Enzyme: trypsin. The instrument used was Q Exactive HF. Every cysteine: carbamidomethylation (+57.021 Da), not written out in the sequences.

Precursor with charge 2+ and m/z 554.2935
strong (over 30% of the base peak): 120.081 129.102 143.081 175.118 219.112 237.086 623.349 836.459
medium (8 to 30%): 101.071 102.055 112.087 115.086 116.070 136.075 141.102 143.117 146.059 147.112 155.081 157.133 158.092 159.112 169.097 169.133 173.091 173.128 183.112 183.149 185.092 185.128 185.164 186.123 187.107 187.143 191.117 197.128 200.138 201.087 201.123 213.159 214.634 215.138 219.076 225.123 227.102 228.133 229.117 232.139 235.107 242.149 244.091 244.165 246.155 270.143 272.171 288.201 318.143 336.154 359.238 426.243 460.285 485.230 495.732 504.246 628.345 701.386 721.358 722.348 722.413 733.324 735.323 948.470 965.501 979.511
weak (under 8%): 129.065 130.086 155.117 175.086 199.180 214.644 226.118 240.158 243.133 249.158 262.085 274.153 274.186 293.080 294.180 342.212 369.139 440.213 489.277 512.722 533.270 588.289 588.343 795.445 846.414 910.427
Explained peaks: 175.118 y1 +R, 288.201 y2 +I, 359.238 y3 +A, 460.285 y4 +T, 623.349 y5 +Y, 722.413 y6 +V, 836.459 y7 +N, 965.501 y8 +E, 143.081 b2 +AA, 485.230 b5 +ENV, 158.092 y1-NH3, 342.212 y3-NH3, 948.470 y8-NH3, 369.139 b4-NH3, 115.086 a2, 318.143 internal-YTA-H2O, 336.154 internal-YTA, 102.055 Imm-E, 112.087 Imm-R-NH3, 136.075 Imm-Y
Interpretation: AAENVYTAIR, probability 99%
Theoretical neutral mass: 1106.5720 Da
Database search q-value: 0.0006
Observed mass: 1106.572 Da